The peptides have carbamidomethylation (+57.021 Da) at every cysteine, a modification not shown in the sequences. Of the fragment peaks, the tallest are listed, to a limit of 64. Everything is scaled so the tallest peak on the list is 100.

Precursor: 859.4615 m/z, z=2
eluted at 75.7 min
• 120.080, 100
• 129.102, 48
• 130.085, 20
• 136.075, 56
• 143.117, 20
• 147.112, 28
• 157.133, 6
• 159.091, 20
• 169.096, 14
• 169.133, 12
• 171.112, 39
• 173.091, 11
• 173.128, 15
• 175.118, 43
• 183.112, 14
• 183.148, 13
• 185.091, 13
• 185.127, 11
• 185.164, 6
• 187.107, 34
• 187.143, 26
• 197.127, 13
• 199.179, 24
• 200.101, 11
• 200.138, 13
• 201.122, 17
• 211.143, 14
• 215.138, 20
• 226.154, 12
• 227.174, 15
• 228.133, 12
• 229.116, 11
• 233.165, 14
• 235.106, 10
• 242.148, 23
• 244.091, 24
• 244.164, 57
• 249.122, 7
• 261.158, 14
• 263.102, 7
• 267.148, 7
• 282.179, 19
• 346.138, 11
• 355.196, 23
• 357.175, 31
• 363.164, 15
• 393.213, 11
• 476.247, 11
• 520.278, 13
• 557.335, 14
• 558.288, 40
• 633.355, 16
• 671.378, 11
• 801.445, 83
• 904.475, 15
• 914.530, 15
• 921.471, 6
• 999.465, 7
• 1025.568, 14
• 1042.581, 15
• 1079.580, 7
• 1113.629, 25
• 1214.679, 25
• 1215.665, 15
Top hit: LGADFTAQLPALFEPK (0.99)
Chemical formula: C81H124N18O23
Calculated monoisotopic mass: 1716.9087 Da
Mass error: -0.1 ppm
Explained intensity: 63%
Cleavages seen: 12 of 15
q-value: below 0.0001
Protein match: Conserved oligomeric Golgi complex subunit 8 (PHATRDRAFT_43008, B7FQB5)
Taxon: Phaeodactylum tricornutum
Precursor neutral mass: 1716.908 Da
Residues the ladder does not order: L1-G2, P10-A11, F13-E14
Fragment annotation:
- F immonium, 120.080
- y1-H2O, 129.102
- y1-NH3, 130.085
- a2, 143.117
- y1, 147.112
- int(AL-CO), 157.133
- int(PA), 169.096
- b2, 171.112
- int(TA), 173.091
- int(LP-CO), 183.148
- int(AL), 185.127
- int(AQ), 200.101
- int(LP), 211.143
- y2-H2O, 226.154
- int(LF-CO), 233.165
- int(DF-CO), 235.106
- b3, 242.148
- int(GAD), 244.091
- y2, 244.164
- int(FT), 249.122
- int(LF), 261.158
- int(DF), 263.102
- int(LPA), 282.179
- y3-H2O, 355.196
- b4, 357.175
- y4, 520.278
- int(PALFE), 558.288
- y5, 633.355
- y7, 801.445
- y8, 914.530
- y9-NH3, 1025.568
- y9, 1042.581
- y10, 1113.629
- y11, 1214.679

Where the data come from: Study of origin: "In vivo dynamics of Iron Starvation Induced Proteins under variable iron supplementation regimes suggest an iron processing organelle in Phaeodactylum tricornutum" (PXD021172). The specimen is from Phaeodactylum tricornutum. The protease used was trypsin. MS instrument: Q Exactive Plus.